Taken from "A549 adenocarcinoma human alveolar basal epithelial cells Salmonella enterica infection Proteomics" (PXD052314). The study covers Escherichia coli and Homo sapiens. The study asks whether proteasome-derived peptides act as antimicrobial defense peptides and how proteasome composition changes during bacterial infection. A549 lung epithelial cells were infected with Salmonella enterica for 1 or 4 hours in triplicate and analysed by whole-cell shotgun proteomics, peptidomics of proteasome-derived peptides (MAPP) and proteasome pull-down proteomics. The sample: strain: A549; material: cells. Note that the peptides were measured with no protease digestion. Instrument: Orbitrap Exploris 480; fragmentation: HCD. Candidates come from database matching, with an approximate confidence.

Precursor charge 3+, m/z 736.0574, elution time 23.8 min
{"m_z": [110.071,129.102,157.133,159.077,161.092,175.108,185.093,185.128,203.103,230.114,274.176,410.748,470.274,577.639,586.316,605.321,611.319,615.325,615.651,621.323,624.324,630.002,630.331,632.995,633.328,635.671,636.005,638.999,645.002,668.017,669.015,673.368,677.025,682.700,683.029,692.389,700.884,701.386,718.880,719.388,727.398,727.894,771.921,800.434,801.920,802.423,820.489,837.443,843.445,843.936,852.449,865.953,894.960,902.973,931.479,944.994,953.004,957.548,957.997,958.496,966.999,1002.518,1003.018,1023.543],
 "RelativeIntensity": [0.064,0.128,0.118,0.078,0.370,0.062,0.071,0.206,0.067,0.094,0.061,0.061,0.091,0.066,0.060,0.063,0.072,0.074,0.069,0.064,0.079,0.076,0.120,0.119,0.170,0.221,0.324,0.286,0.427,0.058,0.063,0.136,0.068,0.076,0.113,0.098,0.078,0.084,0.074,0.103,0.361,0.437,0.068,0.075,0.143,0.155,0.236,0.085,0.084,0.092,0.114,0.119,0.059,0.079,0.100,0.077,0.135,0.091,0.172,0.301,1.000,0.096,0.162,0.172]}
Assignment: RLKMYKHSNNKAMTTGAIAA
Conf.: secure, 99%
PTMs: none | Monoisotopic mass: 2205.1511 Da | Precursor error: -0.3 ppm | From protein: Proteasome subunit beta type-1 (PSMB1, P20618) | Position in protein: 99-118
What each peak is: immonium H 110.071; int. AI-CO 157.133; int. TG 159.077; y2 161.092; int. TT-CO 175.108; int. TT-H2O 185.093; int. AI 185.128; int. TT 203.103; int. TGA 230.114; y3 274.176; b6++ 410.748; b7-H2O++ 470.274; y7-H2O 586.316; b5 692.389; b11++ 700.884; b11++ M+1 701.386; b12-H2O++ 727.398; b12-NH3++ 727.894; b13++ 801.920; b13++ M+1 802.423; b6 820.489; b14-H2O++ 843.445; b14-NH3++ 843.936; b14++ 852.449; b15++ 902.973; b16++ 931.479; b7 957.548; b17-H2O++ 957.997; b17-NH3++ 958.496; b17++ 966.999; b18++ 1023.543